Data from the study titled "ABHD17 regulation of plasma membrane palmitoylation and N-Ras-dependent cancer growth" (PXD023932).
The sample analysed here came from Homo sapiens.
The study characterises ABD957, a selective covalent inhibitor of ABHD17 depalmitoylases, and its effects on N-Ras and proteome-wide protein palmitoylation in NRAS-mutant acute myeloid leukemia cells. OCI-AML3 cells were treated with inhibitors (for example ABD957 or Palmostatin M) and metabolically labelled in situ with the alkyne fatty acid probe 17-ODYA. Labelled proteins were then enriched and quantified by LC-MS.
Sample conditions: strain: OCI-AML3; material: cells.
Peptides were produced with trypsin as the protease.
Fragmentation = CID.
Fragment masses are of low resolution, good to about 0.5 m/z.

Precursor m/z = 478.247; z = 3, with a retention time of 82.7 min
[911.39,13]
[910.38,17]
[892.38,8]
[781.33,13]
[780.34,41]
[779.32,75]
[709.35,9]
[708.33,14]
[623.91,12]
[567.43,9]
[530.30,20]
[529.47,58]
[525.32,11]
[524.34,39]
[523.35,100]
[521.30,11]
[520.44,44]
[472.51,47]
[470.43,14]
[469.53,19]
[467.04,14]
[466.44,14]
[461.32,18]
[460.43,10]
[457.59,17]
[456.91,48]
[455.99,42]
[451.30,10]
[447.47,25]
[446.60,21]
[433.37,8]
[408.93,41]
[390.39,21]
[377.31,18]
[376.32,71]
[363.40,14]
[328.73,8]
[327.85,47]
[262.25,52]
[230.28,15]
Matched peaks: 262.25 = y2 or y5++ | 455.99 = b5++ or y8++ | 523.35 = b2 or y5 | 910.38 = y8 or b5 | 472.51 = precursor-H2O+++
Best match: [TMT6plex]-RHNSWSSSSR
Match probability: 60%
Runners-up: something else (40%)
Measured neutral mass: 1431.719 Da